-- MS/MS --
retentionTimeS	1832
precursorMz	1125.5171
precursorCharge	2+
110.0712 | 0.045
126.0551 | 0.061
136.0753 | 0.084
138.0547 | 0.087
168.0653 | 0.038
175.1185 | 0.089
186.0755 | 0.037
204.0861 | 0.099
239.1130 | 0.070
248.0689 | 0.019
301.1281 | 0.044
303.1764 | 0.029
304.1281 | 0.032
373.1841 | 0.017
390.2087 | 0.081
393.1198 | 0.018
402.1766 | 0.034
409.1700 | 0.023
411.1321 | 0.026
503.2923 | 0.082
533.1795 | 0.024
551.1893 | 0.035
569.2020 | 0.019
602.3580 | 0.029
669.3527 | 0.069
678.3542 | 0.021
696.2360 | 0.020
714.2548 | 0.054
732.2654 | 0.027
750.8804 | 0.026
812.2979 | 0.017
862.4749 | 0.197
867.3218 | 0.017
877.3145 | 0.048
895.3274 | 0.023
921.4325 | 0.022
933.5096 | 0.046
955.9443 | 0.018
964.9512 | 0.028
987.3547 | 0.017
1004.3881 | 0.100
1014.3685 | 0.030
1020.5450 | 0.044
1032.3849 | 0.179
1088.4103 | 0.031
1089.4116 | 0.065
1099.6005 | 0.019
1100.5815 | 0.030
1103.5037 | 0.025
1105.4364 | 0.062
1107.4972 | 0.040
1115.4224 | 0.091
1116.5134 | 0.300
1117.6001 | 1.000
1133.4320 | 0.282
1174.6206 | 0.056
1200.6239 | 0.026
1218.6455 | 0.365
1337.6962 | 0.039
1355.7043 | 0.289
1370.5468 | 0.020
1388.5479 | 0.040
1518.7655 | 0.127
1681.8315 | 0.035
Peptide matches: {"GTYSC[Carbamidomethyl]YYHTPSAPYVLSQR": "99%"}
Mods: carbamidomethylation on C5 | Theoretical neutral mass: 2249.0212 Da | Precursor error: -0.7 ppm | Intensity explained: 86% | Bonds covered: 15 of 18 | From protein: Osteoclast-associated immunoglobulin-like receptor (OSCAR, Q8IYS5)
What each peak is:
- 110.0712: immonium H
- 136.0753: immonium Y
- 175.1185: y1
- 239.1130: HT internal
- 248.0689: SC[Carbamidomethyl] internal
- 301.1281: YH internal
- 303.1764: y2
- 304.1281: b3-H2O
- 373.1841: y3-NH3
- 390.2087: y3
- 393.1198: YSC[Carbamidomethyl]-H2O internal
- 402.1766: YHT internal
- 409.1700: b4
- 411.1321: YSC[Carbamidomethyl] internal
- 503.2923: y4
- 551.1893: b5-H2O
- 569.2020: b5
- 602.3580: y5
- 669.3527: y12-H2O²⁺
- 678.3542: y12²⁺
- 714.2548: b6-H2O
- 732.2654: b6
- 750.8804: y13-H2O²⁺
- 862.4749: y7
- 877.3145: b7-H2O
- 895.3274: b7
- 921.4325: y15²⁺
- 933.5096: y8
- 955.9443: y16-H2O²⁺
- 964.9512: y16²⁺
- 1004.3881: a8
- 1014.3685: b8-H2O
- 1020.5450: y9
- 1032.3849: b8
- 1105.4364: a9
- 1115.4224: b9-H2O
- 1116.5134: precursor-H2O²⁺
- 1117.6001: y10
- 1133.4320: b9
- 1200.6239: y11-H2O
- 1218.6455: y11
- 1337.6962: y12-H2O
- 1355.7043: y12
- 1370.5468: b12-H2O
- 1388.5479: b12
- 1518.7655: y13
- 1681.8315: y14

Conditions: The sample under study is from Homo sapiens. Sample conditions: material: urine; clinical group: healthy; extract: protein fraction (ultrafiltration retentate, digested); fraction: fraction 6; method: LC-MS/MS, Q Exactive. MS/MS fragmentation: HCD.